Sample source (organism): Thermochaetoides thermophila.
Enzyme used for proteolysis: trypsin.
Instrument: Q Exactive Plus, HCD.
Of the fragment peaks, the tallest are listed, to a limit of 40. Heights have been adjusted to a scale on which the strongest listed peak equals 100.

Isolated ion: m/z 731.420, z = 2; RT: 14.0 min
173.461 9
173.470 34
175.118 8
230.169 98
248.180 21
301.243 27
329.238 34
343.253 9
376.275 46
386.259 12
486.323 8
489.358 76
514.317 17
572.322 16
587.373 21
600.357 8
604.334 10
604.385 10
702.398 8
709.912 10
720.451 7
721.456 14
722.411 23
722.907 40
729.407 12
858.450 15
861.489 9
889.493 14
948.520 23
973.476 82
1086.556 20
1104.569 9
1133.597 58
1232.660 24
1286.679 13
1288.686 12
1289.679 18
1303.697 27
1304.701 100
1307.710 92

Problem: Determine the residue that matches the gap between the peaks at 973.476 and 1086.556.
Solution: Here the gap is 113.080, a match for leucine or isoleucine (L/I) with its residue mass of 113.084.

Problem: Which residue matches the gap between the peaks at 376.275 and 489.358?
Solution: A gap of 113.083 fits leucine or isoleucine (L/I), residue mass 113.084.

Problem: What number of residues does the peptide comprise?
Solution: The peptide is 9 residues long.

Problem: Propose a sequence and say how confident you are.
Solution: [TMT6plex]-VGQSEQDLK[TMT6plex], very high

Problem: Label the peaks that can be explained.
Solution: 230.169 tag ion; 301.243 a1; 329.238 b1; 376.275 y1; 386.259 b2; 486.323 a3; 489.358 y2; 514.317 b3; 604.385 y3; 722.411 precursor-H2O++; 722.907 precursor-NH3++; 858.450 b6; 861.489 y5; 948.520 y6; 973.476 b7; 1086.556 b8; 1133.597 y8

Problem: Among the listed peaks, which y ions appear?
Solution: y1, y2, y3, y5, y6 and y8.

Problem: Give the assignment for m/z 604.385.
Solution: m/z 604.385 is y3: the last 3 residues (DLK), charge 1+.

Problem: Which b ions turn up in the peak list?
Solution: b1, b2, b3, b6, b7 and b8.

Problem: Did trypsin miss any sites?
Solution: No missed sites.